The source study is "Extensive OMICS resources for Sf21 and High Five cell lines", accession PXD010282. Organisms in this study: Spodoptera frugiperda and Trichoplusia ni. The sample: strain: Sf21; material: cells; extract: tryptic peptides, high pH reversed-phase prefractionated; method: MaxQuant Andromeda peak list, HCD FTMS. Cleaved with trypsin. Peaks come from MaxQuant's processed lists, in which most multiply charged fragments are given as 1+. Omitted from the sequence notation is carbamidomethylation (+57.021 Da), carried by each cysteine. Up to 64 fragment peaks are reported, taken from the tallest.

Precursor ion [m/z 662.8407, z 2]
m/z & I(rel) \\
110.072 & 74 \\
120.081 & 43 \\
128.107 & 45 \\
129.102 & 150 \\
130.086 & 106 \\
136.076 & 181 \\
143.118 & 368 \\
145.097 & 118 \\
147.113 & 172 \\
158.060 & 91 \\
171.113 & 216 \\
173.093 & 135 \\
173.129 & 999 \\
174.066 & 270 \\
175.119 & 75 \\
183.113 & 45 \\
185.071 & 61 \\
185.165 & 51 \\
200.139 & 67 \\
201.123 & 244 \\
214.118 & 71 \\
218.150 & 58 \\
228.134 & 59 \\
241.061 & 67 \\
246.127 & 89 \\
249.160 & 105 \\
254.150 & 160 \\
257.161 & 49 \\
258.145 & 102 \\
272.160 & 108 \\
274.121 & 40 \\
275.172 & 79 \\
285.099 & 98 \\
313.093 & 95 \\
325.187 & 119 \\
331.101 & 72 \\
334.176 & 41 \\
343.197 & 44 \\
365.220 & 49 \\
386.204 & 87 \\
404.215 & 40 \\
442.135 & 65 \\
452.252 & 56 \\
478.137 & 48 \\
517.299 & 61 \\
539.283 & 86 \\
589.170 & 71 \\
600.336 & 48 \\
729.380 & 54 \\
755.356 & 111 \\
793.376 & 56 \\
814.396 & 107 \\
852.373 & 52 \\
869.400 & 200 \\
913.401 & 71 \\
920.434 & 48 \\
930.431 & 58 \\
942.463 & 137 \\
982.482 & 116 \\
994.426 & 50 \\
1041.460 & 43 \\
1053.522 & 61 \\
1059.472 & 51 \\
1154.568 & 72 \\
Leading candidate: AVTALNSESSFAK
Confidence: 99%
Other candidates: none
Calculated monoisotopic mass: 1323.6670 Da; Error: -0.1 ppm; Bond coverage: 10 of 12; Protein: Citrate synthase (LOC118262833, A0A2H1VNY9); Position in protein: 173-185; Protein's organism: Spodoptera frugiperda; Termini: one end was not made by the enzyme; Residues the ladder does not order: A1-V2, S7-E8
Annotated peaks:
a2 143.12
y2-NH3 201.12
b2 171.11
y8 869.40
y1 147.11
b3-H2O 254.15
y1-H2O 129.10
b4-H2O 325.19
y9 982.48
y7 755.36
b3 272.16
y1-NH3 130.09
int(ALNS) 386.20
y5 539.28
y11 1154.57
y2-H2O 200.14
y10 1053.52
y2 218.15
y4 452.25
y8-NH3 852.37
y3 365.22
b4 343.20
imm(F) 120.08